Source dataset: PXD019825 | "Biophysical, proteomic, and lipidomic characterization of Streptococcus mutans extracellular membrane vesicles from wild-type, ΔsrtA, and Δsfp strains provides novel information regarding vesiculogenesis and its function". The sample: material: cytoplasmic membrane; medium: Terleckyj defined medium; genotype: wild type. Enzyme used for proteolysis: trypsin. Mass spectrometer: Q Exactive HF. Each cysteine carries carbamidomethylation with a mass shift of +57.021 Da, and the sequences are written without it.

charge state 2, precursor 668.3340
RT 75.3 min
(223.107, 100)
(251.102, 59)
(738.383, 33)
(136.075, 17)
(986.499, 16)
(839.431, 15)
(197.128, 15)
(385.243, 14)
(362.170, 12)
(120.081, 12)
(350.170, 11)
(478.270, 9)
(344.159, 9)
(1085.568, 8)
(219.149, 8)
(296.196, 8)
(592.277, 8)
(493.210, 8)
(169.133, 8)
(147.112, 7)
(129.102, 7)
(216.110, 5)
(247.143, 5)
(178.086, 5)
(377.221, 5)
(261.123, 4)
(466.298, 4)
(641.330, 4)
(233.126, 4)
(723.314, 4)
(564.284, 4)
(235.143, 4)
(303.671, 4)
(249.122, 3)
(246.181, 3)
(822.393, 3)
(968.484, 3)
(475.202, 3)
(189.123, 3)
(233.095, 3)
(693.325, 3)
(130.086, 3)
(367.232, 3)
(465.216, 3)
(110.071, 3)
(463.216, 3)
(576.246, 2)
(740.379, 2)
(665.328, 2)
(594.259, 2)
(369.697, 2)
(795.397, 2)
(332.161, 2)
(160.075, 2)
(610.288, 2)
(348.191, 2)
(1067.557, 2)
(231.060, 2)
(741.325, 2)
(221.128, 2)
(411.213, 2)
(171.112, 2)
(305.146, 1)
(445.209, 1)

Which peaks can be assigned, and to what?
m/z 147.112: y1 +K
m/z 246.181: y2 +V
m/z 377.221: y3 +M
m/z 478.270: y4 +T
m/z 641.330: y5 +Y
m/z 738.383: y6 +P
m/z 369.697: y6++
m/z 839.431: y7 +T
m/z 986.499: y8 +F
m/z 1085.568: y9 +V
m/z 251.102: b2 +SY
m/z 350.170: b3 +V
m/z 129.102: y1-H2O
m/z 130.086: y1-NH3
m/z 411.213: y7-H2O++
m/z 968.484: y8-H2O
m/z 1067.557: y9-H2O
m/z 332.161: b3-H2O
m/z 223.107: a2
m/z 219.149: VF-CO internal
m/z 221.128: FT-CO internal
m/z 233.095: TM internal
m/z 233.126: PY-CO internal
m/z 247.143: VF internal
m/z 249.122: FT internal
m/z 261.123: PY internal
m/z 344.159: TPY-H2O internal
m/z 348.191: VFT internal
m/z 362.170: TPY internal
m/z 463.216: TPYT internal
m/z 493.210: PYTM internal
m/z 592.277: PYTMV internal
m/z 120.081: imm. F
m/z 136.075: imm. Y

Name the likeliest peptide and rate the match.
SYVFTPYTMVK 99%

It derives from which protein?
Peptide chain release factor 2 (prfB, A0AAX1K595), residues 322 to 332.

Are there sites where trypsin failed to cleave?
None were missed.